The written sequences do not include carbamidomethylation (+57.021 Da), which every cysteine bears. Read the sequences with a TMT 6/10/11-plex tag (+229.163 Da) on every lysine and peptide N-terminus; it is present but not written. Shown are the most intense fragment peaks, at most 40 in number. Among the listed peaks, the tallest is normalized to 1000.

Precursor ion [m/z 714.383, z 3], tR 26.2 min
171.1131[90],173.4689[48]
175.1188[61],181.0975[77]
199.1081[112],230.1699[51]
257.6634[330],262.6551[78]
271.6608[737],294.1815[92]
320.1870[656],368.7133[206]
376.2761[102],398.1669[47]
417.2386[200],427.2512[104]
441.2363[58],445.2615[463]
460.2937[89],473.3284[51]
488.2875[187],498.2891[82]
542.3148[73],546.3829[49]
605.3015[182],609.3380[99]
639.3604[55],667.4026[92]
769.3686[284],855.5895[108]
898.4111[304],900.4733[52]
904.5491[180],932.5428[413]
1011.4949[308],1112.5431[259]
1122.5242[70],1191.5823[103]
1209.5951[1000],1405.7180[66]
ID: NTPPPPVPTLECGTLYR
Match confidence: 0.99
Monoisotopic mass: 2140.1190 Da; Explained intensity: 60%; Bond coverage: 10 of 16; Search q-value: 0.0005; From protein: Peptidase C1A papain C-terminal domain-containing protein (CHLRE_17g697300v5, A0A2K3CNP0); Location: 360-376; Organism: Chlamydomonas reinhardtii; Observed mass: 2140.127 Da; Order not fixed by the main ion series: N1-T2, P6-V7, G13-Y16
Explained peaks:
171.1131[90] internal-TP-CO,173.4689[48] unassigned
175.1188[61] y1,181.0975[77] internal-TP-H2O
199.1081[112] internal-TP,230.1699[51] whole tag
257.6634[330] unassigned,262.6551[78] unassigned
271.6608[737] unassigned,294.1815[92] internal-PPV
320.1870[656] unassigned,368.7133[206] unassigned
376.2761[102] unassigned,398.1669[47] unassigned
417.2386[200] unassigned,427.2512[104] b2-H2O
441.2363[58] internal-PTLE,445.2615[463] b2
460.2937[89] unassigned,473.3284[51] unassigned
488.2875[187] internal-PPPPV,498.2891[82] unassigned
542.3148[73] b3,546.3829[49] unassigned
605.3015[182] y10²⁺,609.3380[99] y5
639.3604[55] unassigned,667.4026[92] unassigned
769.3686[284] y6,855.5895[108] unassigned
898.4111[304] y7,900.4733[52] unassigned
904.5491[180] a7,932.5428[413] b7
1011.4949[308] y8,1112.5431[259] y9
1122.5242[70] unassigned,1191.5823[103] y10-H2O
1209.5951[1000] y10,1405.7180[66] y12

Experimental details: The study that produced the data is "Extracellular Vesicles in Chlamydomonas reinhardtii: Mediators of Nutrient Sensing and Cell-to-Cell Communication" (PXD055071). The origin of the sample is Chlamydomonas reinhardtii. Conditions of this sample: material: extracellular vesicles from culture medium. Protein digestion was performed with trypsin. Mass spectrometer Orbitrap Fusion, fragmentation HCD.